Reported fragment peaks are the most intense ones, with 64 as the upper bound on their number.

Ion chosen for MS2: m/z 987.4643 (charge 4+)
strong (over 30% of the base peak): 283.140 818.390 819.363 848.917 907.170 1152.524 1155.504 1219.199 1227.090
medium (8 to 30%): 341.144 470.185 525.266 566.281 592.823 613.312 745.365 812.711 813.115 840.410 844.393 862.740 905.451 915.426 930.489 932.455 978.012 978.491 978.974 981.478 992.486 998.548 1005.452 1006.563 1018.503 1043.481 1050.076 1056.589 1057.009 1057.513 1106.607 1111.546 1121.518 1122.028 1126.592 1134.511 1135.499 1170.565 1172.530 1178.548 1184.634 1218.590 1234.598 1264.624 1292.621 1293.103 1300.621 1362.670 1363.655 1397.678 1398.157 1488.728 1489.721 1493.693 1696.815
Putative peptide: VFLEDTGQDFPLMPNEESSLPAVEKEQASTEHQSR at M+1 [0.90]
Chemical formula: C169H261N45O62S
Matched intensity: 50%
Bonds covered: 15 of 34
Source protein: Golgin subfamily B member 1 (GOLGB1, Q14789)
Taxon: Homo sapiens
Precursor neutral mass: 3945.828 Da (M+1 peak)
Order taken from the database: V1-D9, P11-L12, P21-E24, S29-R35
Identified fragments:
y7 844.393
y8 915.426
y9 1043.481
y10 1172.530
y11 1300.621
y15 1696.815
y15^2 848.917
y15^3 566.281
y16^2 905.451
y18^2 992.486
y19^2 1057.009
y20^2 1121.518
y21^2 1178.548
y22^2 1227.090
y22^3 818.390
y23^2 1292.621
y25^2 1397.678
b9 1005.452
b10 1152.524
b12 1362.670
b13 1493.693
y10-17 1155.504
y15-17^2 840.410
y22-17^2 1218.590
b10-18 1134.511
b10-17 1135.499
internal PNE 341.144
internal PNEE 470.185
y19^2 isotope 1057.513
y20^2 isotope 1122.028

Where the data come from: Taxonomy: Homo sapiens. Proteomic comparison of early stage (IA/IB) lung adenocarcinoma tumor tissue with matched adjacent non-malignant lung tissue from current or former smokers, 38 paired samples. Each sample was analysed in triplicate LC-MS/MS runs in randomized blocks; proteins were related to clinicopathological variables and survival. Sample conditions: material: lung tissue; clinical group: lung adenocarcinoma tumor; method: nanoLC-MS/MS, Q Exactive Plus, data-dependent, label-free. Enzyme used for proteolysis: trypsin. Fragmented by HCD.